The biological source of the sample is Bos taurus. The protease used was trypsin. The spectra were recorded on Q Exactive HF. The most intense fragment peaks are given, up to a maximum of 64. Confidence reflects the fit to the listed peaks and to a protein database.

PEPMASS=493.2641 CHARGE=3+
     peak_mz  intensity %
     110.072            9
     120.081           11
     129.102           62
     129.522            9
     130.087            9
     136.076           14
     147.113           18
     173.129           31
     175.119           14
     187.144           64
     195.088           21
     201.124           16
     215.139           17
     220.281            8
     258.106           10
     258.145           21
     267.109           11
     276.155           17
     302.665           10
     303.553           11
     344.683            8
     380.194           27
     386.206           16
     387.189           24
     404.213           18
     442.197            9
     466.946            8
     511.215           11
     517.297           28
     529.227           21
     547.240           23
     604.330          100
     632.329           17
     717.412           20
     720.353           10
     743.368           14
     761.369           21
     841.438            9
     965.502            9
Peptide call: TIKEDSSLSLQEK (99%)
Modified residues: none
Share of listed intensity explained: 67%
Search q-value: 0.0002
Protein match: Ras GTPase-activating-like protein IQGAP1 (IQGAP1, A0A3Q1MIB0)
Organism: Bos taurus
Precursor neutral mass: 1476.770 Da
Assignments:
ion	m/z
y1-H2O	129.10
y1-NH3	130.09
y1	147.11
int. SL-CO	173.13
a2	187.14
int. SL	201.12
b2	215.14
int. QE	258.11
y2-H2O	258.15
y2	276.16
y5²⁺	302.67
y3-H2O	386.21
y3-NH3	387.19
y3	404.21
y4	517.30
y5	604.33
y11²⁺	632.33
y6	717.41
b7	761.37